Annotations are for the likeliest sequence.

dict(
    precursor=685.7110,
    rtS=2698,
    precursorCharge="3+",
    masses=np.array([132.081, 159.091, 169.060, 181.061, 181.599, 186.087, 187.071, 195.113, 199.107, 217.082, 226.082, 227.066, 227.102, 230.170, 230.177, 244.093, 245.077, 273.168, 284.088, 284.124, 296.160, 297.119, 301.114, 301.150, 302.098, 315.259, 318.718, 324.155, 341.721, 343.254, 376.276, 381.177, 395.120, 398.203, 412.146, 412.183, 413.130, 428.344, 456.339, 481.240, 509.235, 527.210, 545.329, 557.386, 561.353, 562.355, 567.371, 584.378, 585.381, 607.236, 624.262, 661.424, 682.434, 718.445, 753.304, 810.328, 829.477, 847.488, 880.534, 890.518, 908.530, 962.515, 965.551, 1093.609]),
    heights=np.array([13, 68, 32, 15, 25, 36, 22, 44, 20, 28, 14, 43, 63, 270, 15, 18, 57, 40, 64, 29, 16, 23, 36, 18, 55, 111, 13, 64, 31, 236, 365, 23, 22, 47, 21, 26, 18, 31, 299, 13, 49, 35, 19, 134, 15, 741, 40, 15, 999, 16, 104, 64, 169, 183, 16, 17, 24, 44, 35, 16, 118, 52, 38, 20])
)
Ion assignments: {"376.276": "y1", "562.355": "y2", "661.424": "y3", "718.445": "y4", "847.488": "y5", "962.515": "y6", "343.254": "b1", "456.339": "b2", "585.381": "b3", "682.434": "b4", "908.530": "b6", "965.551": "b7", "1093.609": "b8", "545.329": "y2-NH3", "273.168": "y2-NH3 2+", "829.477": "y5-H2O", "567.371": "b3-H2O", "890.518": "b6-H2O", "315.259": "a1", "428.344": "a2", "557.386": "a3", "880.534": "a6", "169.060": "int EG-H2O", "186.087": "int GQ", "187.071": "int EG", "195.113": "int PP", "199.107": "int EP-CO", "217.082": "int DE-CO", "227.066": "int DE-H2O", "227.102": "int EP", "244.093": "int QD", "245.077": "int DE", "284.088": "int DEG-H2O", "284.124": "int PEG", "301.114": "int GQD", "302.098": "int DEG", "324.155": "int EPP", "381.177": "int PPEG", "412.183": "int PEGQ", "509.235": "int PPEGQ", "527.210": "int PEGQD", "624.262": "int PPEGQD", "159.091": "immonium W", "230.170": "tag ion"}
Potential peptides:
1. [TMT6plex]-ILEPPEGQDEGVWK[TMT6plex] (0.99)
Molecular formula: C88[13C]8H149N19[15N]2O28 | Theoretical neutral mass: 2054.1090 Da | Mass error: +1.1 ppm | Cleavages seen: 12 of 13 | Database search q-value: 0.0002 | Protein: MOB-like protein phocein (Mob4, Q9QYW3) | Location: 57-70 | Species: Rattus norvegicus | Precursor neutral mass: 2054.111 Da | Order not shown by the fragments: P5-E6

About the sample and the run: Sample: Rattus norvegicus. Digested with trypsin. Instrument and fragmentation method: Orbitrap Fusion, HCD.